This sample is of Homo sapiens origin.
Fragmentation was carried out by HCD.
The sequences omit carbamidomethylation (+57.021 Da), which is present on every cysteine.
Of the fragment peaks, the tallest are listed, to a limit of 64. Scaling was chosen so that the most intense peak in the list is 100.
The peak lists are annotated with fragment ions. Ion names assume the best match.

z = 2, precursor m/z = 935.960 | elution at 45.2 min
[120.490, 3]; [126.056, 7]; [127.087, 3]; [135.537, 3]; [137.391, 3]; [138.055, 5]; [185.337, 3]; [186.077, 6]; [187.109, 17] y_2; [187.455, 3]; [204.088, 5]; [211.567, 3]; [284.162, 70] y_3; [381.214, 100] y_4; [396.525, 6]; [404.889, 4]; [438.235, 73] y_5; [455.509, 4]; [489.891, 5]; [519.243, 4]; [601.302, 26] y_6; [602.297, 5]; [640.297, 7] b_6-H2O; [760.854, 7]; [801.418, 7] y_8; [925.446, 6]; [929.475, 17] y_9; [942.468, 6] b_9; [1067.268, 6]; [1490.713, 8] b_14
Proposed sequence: LSQDDVNGIQSLYGPPPA [0.90]
PTMs: none | Monoisotopic mass: 1869.9109 Da | Bonds covered: 7 of 17 | Protein match: Stromelysin-2 (MMP10, P09238) | Order not shown by the fragments: L1-I9, S11-L12, P17-A18